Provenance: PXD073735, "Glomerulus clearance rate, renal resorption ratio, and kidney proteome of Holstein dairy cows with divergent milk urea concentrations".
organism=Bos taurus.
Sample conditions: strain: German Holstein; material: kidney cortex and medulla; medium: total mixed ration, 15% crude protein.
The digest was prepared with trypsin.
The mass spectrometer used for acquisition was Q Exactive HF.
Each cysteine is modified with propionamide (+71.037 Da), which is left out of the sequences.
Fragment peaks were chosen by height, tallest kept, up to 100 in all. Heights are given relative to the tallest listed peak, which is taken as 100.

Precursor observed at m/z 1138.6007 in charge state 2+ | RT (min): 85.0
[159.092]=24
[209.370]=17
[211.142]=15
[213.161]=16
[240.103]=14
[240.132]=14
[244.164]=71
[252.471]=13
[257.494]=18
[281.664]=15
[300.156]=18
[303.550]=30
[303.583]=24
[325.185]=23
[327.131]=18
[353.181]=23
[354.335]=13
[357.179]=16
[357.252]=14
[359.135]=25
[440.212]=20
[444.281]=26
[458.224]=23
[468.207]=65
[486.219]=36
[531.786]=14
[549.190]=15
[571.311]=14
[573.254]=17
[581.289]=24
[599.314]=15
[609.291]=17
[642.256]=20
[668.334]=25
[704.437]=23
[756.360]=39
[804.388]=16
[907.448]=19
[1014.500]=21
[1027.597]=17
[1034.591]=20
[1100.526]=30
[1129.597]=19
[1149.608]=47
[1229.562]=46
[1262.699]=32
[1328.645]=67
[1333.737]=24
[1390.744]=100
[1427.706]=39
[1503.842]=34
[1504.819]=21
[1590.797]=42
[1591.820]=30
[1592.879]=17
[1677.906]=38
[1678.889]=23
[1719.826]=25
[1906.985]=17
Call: EGALDLSSLGAIDTTQLFSLPK (0.99)
Mods: none; Calculated mass: 2275.1947 Da; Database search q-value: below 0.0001; Residues the ladder does not order: E1-D5, T14-Q16, L17-F18, P21-K22
Interpreted peaks: y13 at 1390.74; y2 at 244.16; b5-18 at 468.21; y10 at 1149.61; y16 at 1677.91; b5 at 486.22; y14 at 1503.84; y11 at 1262.70; y4 at 444.28; b7-18 at 668.33; y12 at 1333.74; b6-18 at 581.29; b4-18 at 353.18; a5 at 458.22; y6 at 704.44; b11 at 1014.50; y9 at 1034.59; precursor-18^2+ at 1129.60; int(ALD) at 300.16; int(GALD) at 357.18; b6 at 599.31; int(LP) at 211.14; b3-18 at 240.10; a6 at 571.31; y3 at 357.25